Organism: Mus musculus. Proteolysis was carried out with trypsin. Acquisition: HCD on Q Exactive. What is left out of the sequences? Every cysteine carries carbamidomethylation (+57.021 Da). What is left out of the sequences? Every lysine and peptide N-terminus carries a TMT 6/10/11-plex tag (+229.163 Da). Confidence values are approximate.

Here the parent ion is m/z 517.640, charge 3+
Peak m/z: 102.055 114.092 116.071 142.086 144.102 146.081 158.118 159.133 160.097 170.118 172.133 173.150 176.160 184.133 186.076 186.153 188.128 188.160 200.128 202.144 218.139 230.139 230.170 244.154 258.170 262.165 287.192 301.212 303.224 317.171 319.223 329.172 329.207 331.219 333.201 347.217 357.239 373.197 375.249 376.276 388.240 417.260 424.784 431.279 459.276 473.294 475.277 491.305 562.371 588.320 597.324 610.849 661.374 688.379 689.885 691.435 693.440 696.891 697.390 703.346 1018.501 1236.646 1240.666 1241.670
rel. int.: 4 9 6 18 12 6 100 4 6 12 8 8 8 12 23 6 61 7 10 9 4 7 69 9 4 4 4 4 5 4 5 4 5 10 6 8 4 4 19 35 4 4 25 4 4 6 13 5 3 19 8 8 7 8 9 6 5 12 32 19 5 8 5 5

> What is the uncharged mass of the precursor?
It is 1549.898 Da, since (m/z − 1.00728) × 3 gives that value.

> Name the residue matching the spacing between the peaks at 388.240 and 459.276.
Gap of 71.036 observed, consistent with residue mass 71.037 for alanine (A).

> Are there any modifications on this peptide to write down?
No, none.

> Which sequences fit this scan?
TGAEDKDK
Confidence in the match: very strong, 99%
Lower-ranked matches: -

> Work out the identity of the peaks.
mz,ion
230.170,tag ion
376.276,y1
424.784,y3++
588.320,b4
703.346,b5
331.219,b1
610.849,y7++
473.294,y2-H2O
491.305,y2
303.224,a1
459.276,b3
102.055,Imm-E
431.279,a3
388.240,b2